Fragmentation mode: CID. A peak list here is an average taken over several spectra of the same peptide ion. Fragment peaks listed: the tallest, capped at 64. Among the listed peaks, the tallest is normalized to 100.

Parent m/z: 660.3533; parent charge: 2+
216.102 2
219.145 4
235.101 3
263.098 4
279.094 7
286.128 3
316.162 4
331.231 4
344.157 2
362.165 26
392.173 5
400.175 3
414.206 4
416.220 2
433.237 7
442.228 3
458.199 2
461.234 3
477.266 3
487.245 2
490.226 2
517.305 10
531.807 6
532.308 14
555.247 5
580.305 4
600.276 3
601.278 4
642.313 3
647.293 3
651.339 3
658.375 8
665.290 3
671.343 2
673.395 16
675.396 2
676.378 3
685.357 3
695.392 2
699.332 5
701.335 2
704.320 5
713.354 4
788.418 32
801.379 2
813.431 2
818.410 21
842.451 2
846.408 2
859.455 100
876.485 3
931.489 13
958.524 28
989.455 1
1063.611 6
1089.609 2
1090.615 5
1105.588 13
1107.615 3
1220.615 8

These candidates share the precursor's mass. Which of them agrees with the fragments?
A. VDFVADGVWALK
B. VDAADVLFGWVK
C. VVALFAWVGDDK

A = VDFVADGVWALK. Matched ions (b and y): 13 for A, 3 for B and 1 for C.

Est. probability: 0.99
Assignments: 235.101 (internal DF-CO) | 263.098 (internal DF) | 331.231 (y(3)) | 344.157 (b(3)-H2O) | 362.165 (b(3)) | 414.206 (internal GVWA) | 433.237 (a(4)) | 458.199 (internal DGVW) | 461.234 (b(4)) | 517.305 (y(4)) | 647.293 (b(6)) | 651.339 (p-H2O++) | 673.395 (y(6)) | 704.320 (b(7)) | 788.418 (y(7)) | 859.455 (y(8)) | 958.524 (y(9)) | 989.455 (b(9)) | 1105.588 (y(10)) | 1220.615 (y(11))